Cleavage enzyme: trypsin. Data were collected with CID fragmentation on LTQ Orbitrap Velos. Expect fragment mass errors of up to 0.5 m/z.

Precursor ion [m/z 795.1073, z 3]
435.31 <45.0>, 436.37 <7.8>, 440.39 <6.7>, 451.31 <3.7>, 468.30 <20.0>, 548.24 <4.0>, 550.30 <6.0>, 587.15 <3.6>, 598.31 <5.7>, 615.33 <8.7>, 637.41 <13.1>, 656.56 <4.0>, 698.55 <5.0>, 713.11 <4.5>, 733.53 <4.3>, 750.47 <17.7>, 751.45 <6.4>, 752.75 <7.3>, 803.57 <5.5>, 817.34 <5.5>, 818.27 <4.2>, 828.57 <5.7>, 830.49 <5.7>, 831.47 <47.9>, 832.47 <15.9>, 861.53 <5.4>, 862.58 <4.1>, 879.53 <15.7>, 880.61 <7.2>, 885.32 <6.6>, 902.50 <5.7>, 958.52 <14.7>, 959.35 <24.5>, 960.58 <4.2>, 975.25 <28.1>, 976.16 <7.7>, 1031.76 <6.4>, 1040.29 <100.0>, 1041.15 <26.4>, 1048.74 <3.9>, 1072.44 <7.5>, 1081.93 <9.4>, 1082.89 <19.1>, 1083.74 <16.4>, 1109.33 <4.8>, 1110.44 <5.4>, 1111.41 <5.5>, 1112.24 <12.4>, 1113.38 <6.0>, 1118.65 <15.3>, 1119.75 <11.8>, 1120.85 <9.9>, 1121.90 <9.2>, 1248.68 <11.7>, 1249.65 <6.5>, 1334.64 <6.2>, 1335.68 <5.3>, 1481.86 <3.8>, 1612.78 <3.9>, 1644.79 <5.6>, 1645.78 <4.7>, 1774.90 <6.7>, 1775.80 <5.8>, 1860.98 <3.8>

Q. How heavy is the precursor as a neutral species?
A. Applying (m/z − 1.00728) × 3 yields 2382.300 Da.

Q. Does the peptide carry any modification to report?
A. Yes. To report: an iTRAQ 8-plex tag on the N-terminus and an iTRAQ 8-plex tag on K8.

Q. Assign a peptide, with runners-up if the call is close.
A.
* (itraq8)-YFTDAGLK(itraq8)ELSDFLR [0.99]

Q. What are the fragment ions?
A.
mz,ion
435.31,y3
436.37,y3 M+1
468.30,b1
550.30,y4
615.33,b2
637.41,y5
656.56,y8++
713.11,y9++
750.47,y6
751.45,y6 M+1
831.47,b4
832.47,b4 M+1
861.53,y7-H2O
879.53,y7
880.61,y7 M+1
902.50,b5
958.52,y14++
975.25,b12++
1048.74,b13++
1481.86,y10

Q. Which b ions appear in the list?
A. b1, b2, b4, b5, b12 and b13.

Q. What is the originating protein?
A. eIF5-mimic protein 1 (Bzw2, Q9WTT7, Rattus norvegicus), residues 233 to 247.

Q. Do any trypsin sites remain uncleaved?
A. The count is 1, after K8.

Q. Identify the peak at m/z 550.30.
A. The peak at m/z 550.30 comes from y4, that is, the last 4 residues (DFLR), charge 1+.